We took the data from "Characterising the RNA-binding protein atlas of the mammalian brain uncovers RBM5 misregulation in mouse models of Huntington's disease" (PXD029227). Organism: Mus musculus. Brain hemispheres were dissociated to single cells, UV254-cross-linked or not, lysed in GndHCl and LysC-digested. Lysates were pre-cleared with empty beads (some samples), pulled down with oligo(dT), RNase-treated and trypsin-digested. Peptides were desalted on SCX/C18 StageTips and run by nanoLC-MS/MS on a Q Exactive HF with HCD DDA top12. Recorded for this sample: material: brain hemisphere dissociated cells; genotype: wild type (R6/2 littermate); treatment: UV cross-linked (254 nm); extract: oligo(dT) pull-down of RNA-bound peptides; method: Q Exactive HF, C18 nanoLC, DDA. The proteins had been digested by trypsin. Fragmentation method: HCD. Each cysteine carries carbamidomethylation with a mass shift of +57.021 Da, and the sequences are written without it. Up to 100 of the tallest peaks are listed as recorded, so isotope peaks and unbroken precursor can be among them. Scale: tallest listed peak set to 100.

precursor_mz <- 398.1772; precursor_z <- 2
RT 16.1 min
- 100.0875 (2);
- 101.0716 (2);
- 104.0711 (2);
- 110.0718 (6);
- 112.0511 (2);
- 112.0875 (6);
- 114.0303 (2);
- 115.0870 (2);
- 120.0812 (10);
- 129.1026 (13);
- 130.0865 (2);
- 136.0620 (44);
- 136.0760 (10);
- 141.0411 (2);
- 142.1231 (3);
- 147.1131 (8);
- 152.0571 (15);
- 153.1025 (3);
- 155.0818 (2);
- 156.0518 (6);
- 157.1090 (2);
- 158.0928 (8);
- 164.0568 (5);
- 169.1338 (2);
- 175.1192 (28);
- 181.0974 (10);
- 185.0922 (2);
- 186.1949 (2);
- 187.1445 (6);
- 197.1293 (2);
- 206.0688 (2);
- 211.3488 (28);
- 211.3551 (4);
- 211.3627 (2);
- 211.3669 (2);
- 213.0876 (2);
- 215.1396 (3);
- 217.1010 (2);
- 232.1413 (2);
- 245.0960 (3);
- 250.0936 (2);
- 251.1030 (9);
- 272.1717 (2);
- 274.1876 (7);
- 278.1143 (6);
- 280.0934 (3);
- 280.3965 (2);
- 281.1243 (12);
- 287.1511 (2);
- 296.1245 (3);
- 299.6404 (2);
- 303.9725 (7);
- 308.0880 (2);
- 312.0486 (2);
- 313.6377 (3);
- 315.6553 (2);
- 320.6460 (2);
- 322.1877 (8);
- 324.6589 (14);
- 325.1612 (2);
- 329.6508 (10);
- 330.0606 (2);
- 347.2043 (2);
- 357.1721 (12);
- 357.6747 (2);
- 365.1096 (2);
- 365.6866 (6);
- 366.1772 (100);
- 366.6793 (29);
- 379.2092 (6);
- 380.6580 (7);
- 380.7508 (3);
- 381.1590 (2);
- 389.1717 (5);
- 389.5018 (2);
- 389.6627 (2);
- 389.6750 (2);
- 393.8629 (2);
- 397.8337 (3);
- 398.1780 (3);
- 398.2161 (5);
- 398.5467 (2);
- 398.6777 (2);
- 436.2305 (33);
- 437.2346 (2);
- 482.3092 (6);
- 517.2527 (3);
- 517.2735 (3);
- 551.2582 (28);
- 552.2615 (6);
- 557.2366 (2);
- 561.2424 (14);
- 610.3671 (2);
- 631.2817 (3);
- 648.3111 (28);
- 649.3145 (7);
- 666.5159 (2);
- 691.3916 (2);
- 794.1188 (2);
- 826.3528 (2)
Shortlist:
  M[Oxidation]PDGGFR (very strong)
Mods: oxidation on M1; Calculated mass: 794.3381 Da; Error: +2.2 ppm; Intensity explained: 51%; Residues whose order the peaks leave open: none
Ion assignments:
112.0875: R-17 immonium
120.0812: F immonium
157.1090: y1-18
158.0928: y1-17
175.1192: y1
181.0974: b2-64
217.1010: a2
245.0960: b2
296.1245: b3-64
315.6553: y6-18^2
322.1877: y2
324.6589: y6^2
325.1612: y6^2 13C
366.1772: precursor-64^2
366.6793: precursor-64^2 13C
379.2092: y3
389.1717: precursor-18^2
389.6627: precursor-17^2
389.6750: precursor-18^2 13C
398.1780: precursor^2
398.6777: precursor^2 13C
436.2305: y4
437.2346: y4 13C
551.2582: y5
552.2615: y5 13C
557.2366: b6-64
631.2817: y6-17
648.3111: y6
649.3145: y6 13C